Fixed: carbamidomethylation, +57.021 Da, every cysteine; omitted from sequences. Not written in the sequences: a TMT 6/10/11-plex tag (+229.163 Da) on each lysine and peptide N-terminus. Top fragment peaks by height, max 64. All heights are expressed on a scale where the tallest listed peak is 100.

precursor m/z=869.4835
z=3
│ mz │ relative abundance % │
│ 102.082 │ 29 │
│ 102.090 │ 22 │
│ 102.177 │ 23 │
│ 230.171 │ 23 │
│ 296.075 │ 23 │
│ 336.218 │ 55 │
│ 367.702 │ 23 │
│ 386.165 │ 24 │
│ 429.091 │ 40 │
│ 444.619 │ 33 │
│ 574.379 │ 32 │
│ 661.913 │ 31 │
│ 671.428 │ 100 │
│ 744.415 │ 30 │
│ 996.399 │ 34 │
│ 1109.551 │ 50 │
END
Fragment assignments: 574.379 = y3, 671.428 = y4, 336.218 = y4^2, 744.415 = b5, 1109.551 = b8, 230.171 = tag ion
Assignment: AQLSDYSDIVTTLDLAPPTK (about even)
Observed mass: 2605.429 Da

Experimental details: The biological source of the sample is Rattus norvegicus. The sample: strain: INS-1E; material: cell lysate; medium: Krebs-Ringer bicarbonate HEPES buffer; multiplexed conditions: high glucose 16.7 mM and low glucose 2.5 mM at 5, 30 and 60 min. The proteins had been digested by trypsin. Analysis was carried out on LTQ Orbitrap Elite.